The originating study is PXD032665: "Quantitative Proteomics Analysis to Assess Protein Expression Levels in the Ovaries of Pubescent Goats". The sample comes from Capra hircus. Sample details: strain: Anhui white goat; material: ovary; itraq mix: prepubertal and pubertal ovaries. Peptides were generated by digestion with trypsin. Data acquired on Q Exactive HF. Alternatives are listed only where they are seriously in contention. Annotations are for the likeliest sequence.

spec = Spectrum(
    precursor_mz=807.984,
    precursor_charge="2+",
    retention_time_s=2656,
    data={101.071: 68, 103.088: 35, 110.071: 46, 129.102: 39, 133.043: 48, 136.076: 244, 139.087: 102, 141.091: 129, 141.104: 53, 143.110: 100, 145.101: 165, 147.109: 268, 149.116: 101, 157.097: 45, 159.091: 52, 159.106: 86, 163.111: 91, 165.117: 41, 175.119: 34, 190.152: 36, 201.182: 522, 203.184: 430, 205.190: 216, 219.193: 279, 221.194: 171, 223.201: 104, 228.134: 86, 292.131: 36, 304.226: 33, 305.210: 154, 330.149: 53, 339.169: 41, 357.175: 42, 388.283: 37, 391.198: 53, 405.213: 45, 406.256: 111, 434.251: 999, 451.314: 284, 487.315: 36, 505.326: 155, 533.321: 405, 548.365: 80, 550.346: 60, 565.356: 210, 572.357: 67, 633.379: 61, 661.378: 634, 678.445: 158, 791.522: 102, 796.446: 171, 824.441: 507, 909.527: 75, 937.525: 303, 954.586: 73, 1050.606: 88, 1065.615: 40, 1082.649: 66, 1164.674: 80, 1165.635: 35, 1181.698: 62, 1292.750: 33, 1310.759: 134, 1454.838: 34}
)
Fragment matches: y_1 +K(itraq8) 451.314, y_2 +N 565.356, y_3 +L 678.445, y_4 +L 791.522, y_5 +Y 954.586, y_6 +Q 1082.649, y_7 +V 1181.698, b_1 +(itraq8)-E 434.251, b_2 +V 533.321, b_3 +Q 661.378, b_4 +Y 824.441, b_5 +L 937.525, b_6 +L 1050.606, y_6-NH3 1065.615, y_7-NH3 1164.674, a_1 406.256, a_2 505.326, a_3 633.379, a_4 796.446, a_5 909.527, int. VQ 228.134, int. VQY 391.198, int. QYL 405.213, imm(Q) 101.071, imm(Y) 136.076, intact tag 305.210
Sequence: (itraq8)-EVQYLLNK(itraq8) - 99%
Modified residues: an iTRAQ 8-plex tag on the N-terminus and an iTRAQ 8-plex tag on K8; Elemental formula: C60[13C]14H123N17[15N]2O20; Matched intensity: 57%; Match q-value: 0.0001; Stretches of unproven order: none